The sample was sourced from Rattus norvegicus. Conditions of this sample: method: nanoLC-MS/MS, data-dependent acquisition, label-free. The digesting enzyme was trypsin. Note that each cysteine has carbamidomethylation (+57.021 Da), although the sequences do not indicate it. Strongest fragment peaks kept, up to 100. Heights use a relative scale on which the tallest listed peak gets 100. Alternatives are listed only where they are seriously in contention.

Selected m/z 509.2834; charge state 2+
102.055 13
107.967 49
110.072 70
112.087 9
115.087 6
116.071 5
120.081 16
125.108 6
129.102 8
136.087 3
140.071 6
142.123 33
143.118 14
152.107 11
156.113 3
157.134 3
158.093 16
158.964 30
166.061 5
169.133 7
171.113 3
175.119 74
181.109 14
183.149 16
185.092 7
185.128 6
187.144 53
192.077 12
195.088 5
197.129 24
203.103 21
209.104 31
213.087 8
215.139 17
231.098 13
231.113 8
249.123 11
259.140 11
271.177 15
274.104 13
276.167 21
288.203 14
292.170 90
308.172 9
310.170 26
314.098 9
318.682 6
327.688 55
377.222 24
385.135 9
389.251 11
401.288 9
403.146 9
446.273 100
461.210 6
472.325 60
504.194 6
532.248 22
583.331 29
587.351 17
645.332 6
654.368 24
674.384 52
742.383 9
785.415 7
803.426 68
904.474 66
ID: LTEN[Deamidated]LSALR
P(correct): 0.95
Modifications: deamidation on N4 | Formula: C43H76N12O16 | Calculated monoisotopic mass: 1016.5502 Da | Precursor mass error: +2.0 ppm | Matched intensity: 37% | Bonds covered: 6 of 8 | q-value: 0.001 | From protein: Bicaudal D homolog 2 (Drosophila) (Bicd2, Q496Z1) | Residues: 392-400 | Observed mass: 1016.552 Da | Order not fixed by the main ion series: N4-L5, S6-A7
What each peak is:
| m/z | ion |
|---|---|
| 446.273 | y(4) |
| 175.119 | y(1) |
| 803.426 | y(7) |
| 904.474 | y(8) |
| 187.144 | a(2) |
| 674.384 | y(6) |
| 197.129 | b(2)-H2O |
| 215.139 | b(2) |
| 158.093 | y(1)-NH3 |
| 271.177 | y(2)-NH3 |
| 288.203 | y(2) |
| 102.055 | imm(E) |
| 112.087 | imm(R-NH3) |
| 785.415 | y(7)-H2O |